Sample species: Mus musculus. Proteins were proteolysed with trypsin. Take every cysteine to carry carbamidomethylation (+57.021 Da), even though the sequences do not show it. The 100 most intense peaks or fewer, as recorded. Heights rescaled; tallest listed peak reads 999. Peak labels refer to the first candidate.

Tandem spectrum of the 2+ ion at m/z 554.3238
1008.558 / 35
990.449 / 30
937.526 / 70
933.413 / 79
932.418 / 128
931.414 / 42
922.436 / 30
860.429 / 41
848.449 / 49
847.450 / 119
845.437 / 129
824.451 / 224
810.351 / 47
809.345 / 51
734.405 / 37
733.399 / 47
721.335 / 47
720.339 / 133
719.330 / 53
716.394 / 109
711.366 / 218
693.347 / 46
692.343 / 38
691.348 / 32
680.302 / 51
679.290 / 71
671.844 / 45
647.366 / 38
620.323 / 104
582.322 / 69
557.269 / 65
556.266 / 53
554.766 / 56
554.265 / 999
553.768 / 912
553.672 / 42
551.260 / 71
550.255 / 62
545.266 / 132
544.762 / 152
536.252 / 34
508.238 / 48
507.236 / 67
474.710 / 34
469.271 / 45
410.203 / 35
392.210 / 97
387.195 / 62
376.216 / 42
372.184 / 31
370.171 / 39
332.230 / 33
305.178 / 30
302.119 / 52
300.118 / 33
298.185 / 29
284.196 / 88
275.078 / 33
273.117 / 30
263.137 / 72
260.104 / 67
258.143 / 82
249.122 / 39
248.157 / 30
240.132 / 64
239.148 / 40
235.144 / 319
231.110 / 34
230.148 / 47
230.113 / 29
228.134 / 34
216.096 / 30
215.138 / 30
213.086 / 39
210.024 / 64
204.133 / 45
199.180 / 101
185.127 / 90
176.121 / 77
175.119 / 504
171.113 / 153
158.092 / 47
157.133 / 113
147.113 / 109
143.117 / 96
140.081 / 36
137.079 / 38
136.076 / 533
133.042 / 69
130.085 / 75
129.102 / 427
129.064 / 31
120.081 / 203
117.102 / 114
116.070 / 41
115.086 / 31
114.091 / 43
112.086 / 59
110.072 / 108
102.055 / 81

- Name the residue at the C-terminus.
  K = lysine.

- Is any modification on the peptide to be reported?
  No.

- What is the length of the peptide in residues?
  Its length is 10 residues.

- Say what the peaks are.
  147.113 [y1+]; 204.133 [y2+]; 332.230 [y3+]; 582.322 [y5+]; 711.366 [y6+]; 824.451 [y7+]; 937.526 [y8+]; 469.271 [y8++]; 171.113 [b2+]; 284.196 [b3+]; 129.102 [y1-H2O+]; 130.085 [y1-NH3+]; 693.347 [y6-H2O+]; 143.117 [a2+]; 508.238 [internal-ESYK]; 102.055 [imm. E]; 136.076 [imm. Y]; 137.079 [imm. Y 13C]

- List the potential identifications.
  * VAIIESYKGK, probability 99%
Another precursor seems to contribute: VCNLIDSGTK, charge 2, m/z 553.78; its peaks: 260.104 [b2+]; 392.210 [y4+]; 507.236 [y5+]; 620.323 [y6+]; 847.450 [y8+]